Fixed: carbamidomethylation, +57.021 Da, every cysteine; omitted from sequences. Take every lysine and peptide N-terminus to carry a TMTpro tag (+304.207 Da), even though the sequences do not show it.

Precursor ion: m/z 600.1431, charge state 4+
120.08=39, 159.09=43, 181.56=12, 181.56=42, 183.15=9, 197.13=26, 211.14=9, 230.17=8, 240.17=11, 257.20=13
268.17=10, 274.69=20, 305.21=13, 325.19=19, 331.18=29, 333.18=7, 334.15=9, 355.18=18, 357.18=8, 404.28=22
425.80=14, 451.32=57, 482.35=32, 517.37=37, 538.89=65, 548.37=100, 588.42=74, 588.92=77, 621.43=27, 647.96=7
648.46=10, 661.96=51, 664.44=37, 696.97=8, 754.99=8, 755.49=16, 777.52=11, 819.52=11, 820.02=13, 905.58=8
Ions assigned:
548.37 → y2
588.92 → b5²⁺ iso1
588.42 → b5²⁺
538.89 → b4²⁺
451.32 → y1
661.96 → b6²⁺
159.09 → W immonium
120.08 → F immonium
482.35 → b3²⁺
197.13 → int VP
274.69 → y2²⁺
425.80 → b2²⁺
305.21 → tag ion
820.02 → b8²⁺ iso1
819.52 → b8²⁺
334.15 → int FW
754.99 → b7²⁺
Potential peptides:
- KLLLVFWEIVPK | 0.99
Chemical formula: C100[13C]21H196N18[15N]6O24; Precursor mass error: +2.2 ppm; Share of listed intensity explained: 63%; Protein: Coatomer subunit beta (COPB1, P53618); Residues: 76-87; Protein's organism: Homo sapiens; Neutral mass: 2396.543 Da; Residues the ladder does not order: K1-L2, I9-V10

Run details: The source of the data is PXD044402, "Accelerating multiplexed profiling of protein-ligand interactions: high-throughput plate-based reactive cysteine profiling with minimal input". Species sampled: Homo sapiens. Sample details: strain: HEK293T; material: cell lysate; extract: DBIA-labelled cysteine peptides, streptavidin enrichment. Cleaved with trypsin. Instrument: Orbitrap Eclipse; fragmentation: HCD.